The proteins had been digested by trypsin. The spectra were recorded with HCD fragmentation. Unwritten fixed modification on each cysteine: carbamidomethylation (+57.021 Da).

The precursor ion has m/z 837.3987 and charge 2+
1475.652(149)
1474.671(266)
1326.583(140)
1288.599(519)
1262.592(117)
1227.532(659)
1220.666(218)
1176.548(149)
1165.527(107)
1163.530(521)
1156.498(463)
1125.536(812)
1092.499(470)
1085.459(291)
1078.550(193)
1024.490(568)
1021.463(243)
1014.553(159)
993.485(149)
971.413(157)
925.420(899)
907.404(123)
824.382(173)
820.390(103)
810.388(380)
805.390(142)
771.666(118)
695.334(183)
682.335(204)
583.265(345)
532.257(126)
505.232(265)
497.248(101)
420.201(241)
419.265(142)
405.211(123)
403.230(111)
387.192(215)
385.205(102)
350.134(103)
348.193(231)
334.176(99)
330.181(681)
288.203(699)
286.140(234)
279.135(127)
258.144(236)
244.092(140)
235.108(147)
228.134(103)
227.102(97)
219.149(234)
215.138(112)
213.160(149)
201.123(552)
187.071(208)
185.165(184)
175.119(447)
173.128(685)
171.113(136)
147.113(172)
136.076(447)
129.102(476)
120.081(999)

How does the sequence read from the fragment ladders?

The precursor is at m/z 837.3987, its charge is 2+, and its neutral mass is 1672.783 Da.

From a start of water plus a proton (19.018), the y ions read from the C-terminal end:
y1 175.119: +156.101 = R
y2 288.203: +113.084 = L/I
y3 403.230: +115.027 = D
y5 695.334: +292.104 = a gap, perhaps E + Y
y6 824.382: +129.048 = E
y7 971.413: +147.031 = M(+15.99)
y8 1085.459: +114.046 = N
y9 1156.498: +71.039 = A
y10 1227.532: +71.034 = A
Last y -> MH+ (whole peptide): 446.26 = an open gap

Reading from the N-terminal end, the b series starts at a proton (1.007):
b2 201.123: +200.116 = a gap, perhaps L/I + S, or T + V
b3 348.193: +147.070 = F

From b 348.193, y 1227.532 and the neutral mass: 99.07 = V

The steps fix [gap 200.116]FVAANM(ox)E[gap 292.104]DLR, where a mass stands for residues that they leave open. Any L could be I.

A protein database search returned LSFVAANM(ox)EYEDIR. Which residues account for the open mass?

The gap of 200.116 is LS, calculated 200.116.
The gap of 292.104 is YE, calculated 292.106.
The whole peptide comes to 1672.777 Da, against 1672.783 measured.

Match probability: 0.99
Annotation:
120.081	immonium F
288.203	y2
173.128	a2
330.181	b3-H2O
1227.532	y10
201.123	b2
1163.530	y10-CH4SO
1092.499	y9-CH4SO
1156.498	y9
136.076	immonium Y
175.119	y1
1085.459	y8
1021.463	y8-CH4SO
348.193	b3
695.334	y5
824.382	y6
971.413	y7
405.211	int. SFVA
403.230	y3
334.176	int. SFV